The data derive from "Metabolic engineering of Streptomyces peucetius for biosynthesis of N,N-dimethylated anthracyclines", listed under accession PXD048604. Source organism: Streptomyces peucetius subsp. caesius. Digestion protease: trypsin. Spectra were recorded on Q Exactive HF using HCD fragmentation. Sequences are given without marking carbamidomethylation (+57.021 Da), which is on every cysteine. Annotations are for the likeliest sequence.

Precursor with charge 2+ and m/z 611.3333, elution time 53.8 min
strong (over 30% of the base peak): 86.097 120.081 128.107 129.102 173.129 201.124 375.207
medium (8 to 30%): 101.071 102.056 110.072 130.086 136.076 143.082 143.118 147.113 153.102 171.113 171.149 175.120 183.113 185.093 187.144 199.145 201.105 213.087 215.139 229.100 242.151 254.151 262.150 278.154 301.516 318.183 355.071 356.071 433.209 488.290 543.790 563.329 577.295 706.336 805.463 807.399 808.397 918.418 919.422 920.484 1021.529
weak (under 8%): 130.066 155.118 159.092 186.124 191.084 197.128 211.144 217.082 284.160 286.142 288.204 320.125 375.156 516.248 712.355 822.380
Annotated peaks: 147.113 is y1 +K; 278.154 is y2 +M; 375.207 is y3 +P; 488.290 is y4 +L; 805.463 is y7 +GFL; 920.484 is y8 +D; 1021.529 is y9 +T; 201.124 is b2 +VT; 129.102 is y1-18; 130.086 is y1-17; 183.113 is b2-18; 284.160 is b3-18; 173.129 is a2; 201.105 is int. PM-28; 211.144 is int. LP; 217.082 is int. TD; 229.100 is int. PM; 318.183 is int. GFL; 320.125 is int. DGF; 433.209 is int. DGFL; 86.097 is L/I immonium; 120.081 is F immonium
Sequences that fit:
#1 VTTDGFLLPMK - 99%
Modified residues: none; Molecular formula: C56H92N12O16S; Calculated monoisotopic mass: 1220.6475 Da; Matched intensity: 52%; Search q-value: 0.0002; From protein: Pantothenate kinase (coaA, A0ABY6IAI3); Protein's organism: Streptomyces peucetius